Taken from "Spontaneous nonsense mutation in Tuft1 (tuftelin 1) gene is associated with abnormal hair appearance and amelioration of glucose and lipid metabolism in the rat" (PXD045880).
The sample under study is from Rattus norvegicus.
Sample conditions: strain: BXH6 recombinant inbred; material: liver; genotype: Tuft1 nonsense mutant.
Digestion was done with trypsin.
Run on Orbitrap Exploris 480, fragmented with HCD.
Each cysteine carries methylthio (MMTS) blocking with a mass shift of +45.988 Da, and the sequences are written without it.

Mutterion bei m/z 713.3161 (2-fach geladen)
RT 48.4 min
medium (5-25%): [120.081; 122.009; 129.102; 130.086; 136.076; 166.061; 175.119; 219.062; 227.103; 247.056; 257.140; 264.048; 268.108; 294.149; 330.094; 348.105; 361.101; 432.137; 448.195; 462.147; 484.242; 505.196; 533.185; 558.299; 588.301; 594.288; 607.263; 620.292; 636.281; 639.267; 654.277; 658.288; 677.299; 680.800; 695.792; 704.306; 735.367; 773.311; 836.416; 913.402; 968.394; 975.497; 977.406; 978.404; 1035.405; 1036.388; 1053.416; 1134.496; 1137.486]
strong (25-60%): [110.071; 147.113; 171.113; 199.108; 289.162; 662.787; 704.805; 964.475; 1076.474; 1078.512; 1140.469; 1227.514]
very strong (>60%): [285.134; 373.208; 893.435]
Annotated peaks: 147.113 [y1], 373.208 [y3], 588.301 [y5], 735.367 [y6], 836.416 [y7], 893.435 [y8], 964.475 [y9], 1078.512 [y10], 1227.514 [y11], 662.787 [y12++], 199.108 [b2], 348.105 [b3], 462.147 [b4], 533.185 [b5], 1053.416 [b10], 129.102 [y1-H2O], 130.086 [y1-NH3], 484.242 [y4-NH3], 654.277 [y12-NH3++], 330.094 [b3-H2O], 1035.405 [b10-H2O], 1036.388 [b10-NH3], 171.113 [a2], 704.306 [prec-H2O++], 704.805 [prec-NH3++], 219.062 [internal PC-CO], 227.103 [internal PE], 247.056 [internal PC], 264.048 [internal CN], 361.101 [internal PCN], 432.137 [internal PCNA], 120.081 [imm(F)]
Leading candidate: TPCNAGTFSQPEK (prob. 99%)
Modifications: only the fixed ones; Formula: C59H92N16O21S2; Precursor mass error: +7.9 ppm; Intensity explained: 59%; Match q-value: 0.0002; Measured neutral mass: 1424.618 Da; Order taken from the database: S9-Q10, P11-E12